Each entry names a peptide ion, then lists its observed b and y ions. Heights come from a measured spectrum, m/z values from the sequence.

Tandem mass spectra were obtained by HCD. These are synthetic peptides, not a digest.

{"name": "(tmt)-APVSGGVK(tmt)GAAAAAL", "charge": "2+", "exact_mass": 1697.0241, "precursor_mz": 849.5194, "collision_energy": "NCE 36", "peakList": {"132.102": [4, "y1"],"301.207": [100, "b1"],"398.260": [12, "b2"],"497.328": [11, "b3"],"544.309": [7, "y7"],"577.869": [14, "b8 2+"],"584.361": [12, "b4"],"606.379": [13, "b9 2+"],"641.382": [6, "b5"],"641.898": [45, "b10 2+"],"677.416": [51, "b11 2+"],"698.403": [53, "b6"],"699.419": [21, "y14 2+"],"712.935": [72, "b12 2+"],"748.453": [52, "b13 2+"],"783.972": [30, "b14 2+"],"797.472": [12, "b7"],"901.567": [16, "y8"],"1057.657": [5, "y10"],"1114.678": [7, "y11"],"1201.710": [10, "y12"],"1397.831": [31, "y14"]}}

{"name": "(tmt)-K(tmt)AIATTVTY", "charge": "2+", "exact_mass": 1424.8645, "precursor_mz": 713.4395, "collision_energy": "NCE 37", "peakList": {"182.081": [14, "y1"],"283.129": [23, "y2"],"421.797": [34, "b4 2+"],"472.321": [71, "b5 2+"],"522.845": [100, "b6 2+"],"572.379": [21, "b7 2+"],"587.428": [14, "b1"],"622.903": [12, "b8 2+"],"658.465": [14, "b2"],"771.549": [16, "b3"],"842.586": [18, "b4"],"943.634": [18, "b5"],"1044.682": [21, "b6"],"1143.750": [5, "b7"]}}

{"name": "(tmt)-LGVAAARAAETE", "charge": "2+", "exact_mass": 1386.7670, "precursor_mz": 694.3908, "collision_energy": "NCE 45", "peakList": {"148.060": [42, "y1"],"249.108": [43, "y2"],"343.254": [66, "b1"],"400.276": [77, "b2"],"434.782": [22, "b7 2+"],"470.301": [5, "b8 2+"],"499.344": [68, "b3"],"505.819": [4, "b9 2+"],"570.381": [100, "b4"],"641.418": [94, "b5"],"676.326": [9, "y6"],"712.456": [38, "b6"],"747.363": [9, "y7"],"818.400": [8, "y8"],"889.437": [15, "y9"],"988.506": [6, "y10"],"1045.527": [36, "y11"]}}

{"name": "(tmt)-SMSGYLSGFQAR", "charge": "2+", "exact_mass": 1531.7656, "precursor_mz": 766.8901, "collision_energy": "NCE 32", "peakList": {"175.119": [100, "y1"],"246.156": [11, "y2"],"317.202": [78, "b1"],"374.215": [11, "y3"],"448.243": [32, "b2"],"521.283": [7, "y4"],"535.275": [21, "b3"],"543.272": [1, "y10 2+"],"578.305": [14, "y5"],"592.296": [45, "b4"],"665.337": [24, "y6"],"755.360": [87, "b5"]}}

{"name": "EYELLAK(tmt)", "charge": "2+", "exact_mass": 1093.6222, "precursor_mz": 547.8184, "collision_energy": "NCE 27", "peakList": {"293.113": [13, "b2"],"376.276": [60, "y1"],"422.156": [26, "b3"],"447.313": [100, "y2"],"535.240": [10, "b4"],"560.397": [50, "y3"],"673.481": [23, "y4"],"802.524": [11, "y5"]}}

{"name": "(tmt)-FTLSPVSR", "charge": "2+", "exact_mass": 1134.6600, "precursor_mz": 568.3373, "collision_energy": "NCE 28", "peakList": {"175.119": [100, "y1"],"262.151": [6, "y2"],"377.239": [65, "b1"],"458.272": [21, "y4"],"478.286": [26, "b2"],"545.304": [27, "y5"],"591.370": [36, "b3"],"658.388": [22, "y6"],"678.402": [83, "b4"],"759.436": [62, "y7"],"874.524": [53, "b6"],"961.556": [42, "b7"]}}

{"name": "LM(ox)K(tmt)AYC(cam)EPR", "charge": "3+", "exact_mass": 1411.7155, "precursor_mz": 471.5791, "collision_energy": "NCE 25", "peakList": {"175.119": [4, "y1"],"261.127": [11, "b2"],"272.172": [23, "y2"],"281.126": [3, "y4 2+"],"309.696": [53, "b3 2+"],"345.215": [28, "b4 2+"],"362.658": [2, "y5 2+"],"401.214": [5, "y3"],"426.746": [7, "b5 2+"],"561.245": [54, "y4"],"571.283": [3, "b7 2+"],"576.805": [100, "y7 2+"],"650.323": [27, "y8 2+"],"689.422": [2, "b4"],"724.308": [39, "y5"],"795.345": [24, "y6"]}}

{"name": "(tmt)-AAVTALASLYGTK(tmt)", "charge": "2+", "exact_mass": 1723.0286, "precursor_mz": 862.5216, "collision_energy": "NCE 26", "peakList": {"301.207": [41, "b1"],"372.244": [50, "b2"],"376.276": [45, "y1"],"471.313": [91, "b3"],"477.323": [25, "y2"],"534.345": [89, "y3"],"572.361": [51, "b4"],"643.398": [68, "b5"],"697.408": [88, "y4"],"756.482": [90, "b6"],"810.492": [36, "y5"],"827.519": [94, "b7"],"897.524": [100, "y6"],"914.551": [42, "b8"],"968.561": [89, "y7"],"1027.635": [28, "b9"],"1081.646": [49, "y8"],"1152.683": [39, "y9"],"1190.698": [48, "b10"],"1247.720": [14, "b11"],"1253.730": [66, "y10"],"1348.767": [18, "b12"],"1352.799": [21, "y11"],"1423.836": [26, "y12"]}}